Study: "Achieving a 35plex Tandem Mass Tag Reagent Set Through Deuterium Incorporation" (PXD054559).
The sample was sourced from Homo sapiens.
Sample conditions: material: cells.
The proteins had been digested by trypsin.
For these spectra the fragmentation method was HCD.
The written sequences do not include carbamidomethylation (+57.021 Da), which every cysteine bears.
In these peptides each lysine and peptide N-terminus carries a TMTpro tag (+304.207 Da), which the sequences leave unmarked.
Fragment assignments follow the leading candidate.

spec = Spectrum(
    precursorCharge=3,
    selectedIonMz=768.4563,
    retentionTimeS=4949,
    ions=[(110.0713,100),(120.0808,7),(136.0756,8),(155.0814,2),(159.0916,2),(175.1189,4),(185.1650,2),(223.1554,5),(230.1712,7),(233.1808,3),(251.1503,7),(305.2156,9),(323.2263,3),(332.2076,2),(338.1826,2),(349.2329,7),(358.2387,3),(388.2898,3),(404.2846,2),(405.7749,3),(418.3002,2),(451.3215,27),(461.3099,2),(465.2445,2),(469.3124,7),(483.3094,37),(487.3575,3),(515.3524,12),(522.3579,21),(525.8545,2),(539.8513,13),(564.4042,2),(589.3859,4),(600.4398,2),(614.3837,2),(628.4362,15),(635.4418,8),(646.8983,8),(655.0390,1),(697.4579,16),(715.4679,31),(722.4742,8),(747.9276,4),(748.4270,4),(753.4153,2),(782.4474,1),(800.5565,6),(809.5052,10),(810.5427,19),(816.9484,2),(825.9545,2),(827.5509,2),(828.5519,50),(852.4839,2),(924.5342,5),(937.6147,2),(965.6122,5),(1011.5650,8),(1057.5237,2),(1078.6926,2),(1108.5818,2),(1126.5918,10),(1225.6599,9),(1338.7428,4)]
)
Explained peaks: 451.32 [y1 +K] | 522.36 [y2 +A] | 635.44 [y3 +L] | 722.47 [y4 +S] | 809.51 [y5 +S] | 924.53 [y6 +D] | 1011.57 [y7 +S] | 1126.59 [y8 +D] | 1225.66 [y9 +V] | 1338.74 [y10 +L] | 515.35 [b2 +PL] | 628.44 [b3 +I] | 715.47 [b4 +S] | 828.55 [b5 +L] | 965.61 [b6 +H] | 483.31 [b6++] | 1078.69 [b7 +L] | 539.85 [b7++] | 589.39 [b8++ +V] | 646.90 [b9++ +D] | 747.93 [b11++ +SD] | 1108.58 [y8-H2O] | 697.46 [b4-H2O] | 810.54 [b5-H2O] | 825.95 [b13-H2O++] | 487.36 [a2] | 600.44 [a3] | 800.56 [a5] | 937.61 [a6] | 223.16 [int(LH-CO)] | 251.15 [int(LH)] | 338.18 [int(SLH)] | 465.24 [int(HLVD)] | 110.07 [Imm-H] | 305.22 [whole tag] | 748.43 [b11++ 13C]
Call: PLISLHLVDSDSSLAK
Confidence in the match: very strong
Mods: only the fixed ones | Calculated mass: 2302.3393 Da | Error: +3.4 ppm | Protein match: Metalloreductase STEAP3 (STEAP3, Q658P3) | Neutral mass: 2302.347 Da | Residues the ladder does not order: P1-L2